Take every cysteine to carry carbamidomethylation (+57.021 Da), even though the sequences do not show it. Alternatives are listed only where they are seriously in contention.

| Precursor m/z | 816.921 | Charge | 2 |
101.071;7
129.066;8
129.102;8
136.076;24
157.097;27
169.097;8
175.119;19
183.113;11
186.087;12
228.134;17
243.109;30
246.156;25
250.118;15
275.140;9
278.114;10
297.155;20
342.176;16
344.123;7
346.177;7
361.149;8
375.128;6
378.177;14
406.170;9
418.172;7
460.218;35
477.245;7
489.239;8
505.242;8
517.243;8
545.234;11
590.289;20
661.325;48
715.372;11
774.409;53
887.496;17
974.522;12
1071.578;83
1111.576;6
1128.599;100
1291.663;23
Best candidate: VGANYGPSLLATNEAR [99%]
Matched intensity: 80%; Bonds covered: 13 of 15; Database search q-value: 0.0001; Protein match: Branched-chain-amino-acid aminotransferase (NCU04292, Q1K779); Residues: 242-257
Fragment matches: internal-GA-CO = 101.071, internal-GA = 129.066, a2 = 129.102, imm. Y = 136.076, b2 = 157.097, y1 = 175.119, internal-AN = 186.087, b3 = 228.134, internal-GAN = 243.109, y2 = 246.156, internal-NY-CO = 250.118, internal-NY = 278.114, b4 = 342.176, internal-GANY = 406.170, a5 = 477.245, y4 = 489.239, b5 = 505.242, b6-NH3 = 545.234, y5 = 590.289, y6 = 661.325, y7 = 774.409, y8 = 887.496, y9 = 974.522, y10 = 1071.578, y11-NH3 = 1111.576, y11 = 1128.599, y12 = 1291.663

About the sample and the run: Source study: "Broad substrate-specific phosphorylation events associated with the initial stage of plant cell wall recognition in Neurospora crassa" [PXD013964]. Taxon: Neurospora crassa. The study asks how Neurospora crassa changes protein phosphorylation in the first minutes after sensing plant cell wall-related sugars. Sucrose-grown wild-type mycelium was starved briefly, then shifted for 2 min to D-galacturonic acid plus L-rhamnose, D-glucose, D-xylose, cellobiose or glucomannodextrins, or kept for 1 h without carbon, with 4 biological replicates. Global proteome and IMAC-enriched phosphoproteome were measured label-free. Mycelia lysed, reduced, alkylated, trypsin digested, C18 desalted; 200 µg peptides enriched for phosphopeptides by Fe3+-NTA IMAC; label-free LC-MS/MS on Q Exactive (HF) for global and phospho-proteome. Sample details: strain: FGSC 2489; genotype: wild type; medium: Vogel's salts, pre-grown on 2% sucrose; treatment: glucomannodextrins; dose: 2 mM; time: 2 minute. Proteolysis: trypsin.